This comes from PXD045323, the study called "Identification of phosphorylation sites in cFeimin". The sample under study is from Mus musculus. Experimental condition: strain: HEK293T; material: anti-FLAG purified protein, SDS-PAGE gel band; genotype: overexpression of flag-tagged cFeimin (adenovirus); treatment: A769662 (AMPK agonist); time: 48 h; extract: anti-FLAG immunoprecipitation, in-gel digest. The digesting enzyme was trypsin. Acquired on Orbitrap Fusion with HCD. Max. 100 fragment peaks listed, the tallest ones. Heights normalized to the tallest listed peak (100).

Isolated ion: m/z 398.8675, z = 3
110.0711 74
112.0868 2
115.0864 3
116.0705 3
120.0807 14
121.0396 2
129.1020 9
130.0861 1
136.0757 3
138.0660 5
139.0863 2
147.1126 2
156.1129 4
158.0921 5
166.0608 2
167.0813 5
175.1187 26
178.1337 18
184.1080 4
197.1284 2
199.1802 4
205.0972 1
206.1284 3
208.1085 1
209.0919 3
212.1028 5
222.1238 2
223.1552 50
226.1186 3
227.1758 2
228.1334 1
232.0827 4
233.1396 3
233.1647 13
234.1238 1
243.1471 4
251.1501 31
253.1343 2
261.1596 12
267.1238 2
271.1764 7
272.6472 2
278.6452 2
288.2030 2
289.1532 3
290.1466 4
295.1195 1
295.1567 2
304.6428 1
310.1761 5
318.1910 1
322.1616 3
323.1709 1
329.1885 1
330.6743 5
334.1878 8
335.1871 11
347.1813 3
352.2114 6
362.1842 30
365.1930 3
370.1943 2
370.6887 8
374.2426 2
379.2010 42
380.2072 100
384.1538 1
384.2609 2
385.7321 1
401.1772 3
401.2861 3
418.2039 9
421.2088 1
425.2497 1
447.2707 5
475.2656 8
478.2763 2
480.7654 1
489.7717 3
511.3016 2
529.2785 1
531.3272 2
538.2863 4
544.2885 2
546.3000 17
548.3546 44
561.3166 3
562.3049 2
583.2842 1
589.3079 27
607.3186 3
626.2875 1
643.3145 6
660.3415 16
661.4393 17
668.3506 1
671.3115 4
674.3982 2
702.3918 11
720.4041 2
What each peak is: no assignments
Possible sequences: unassigned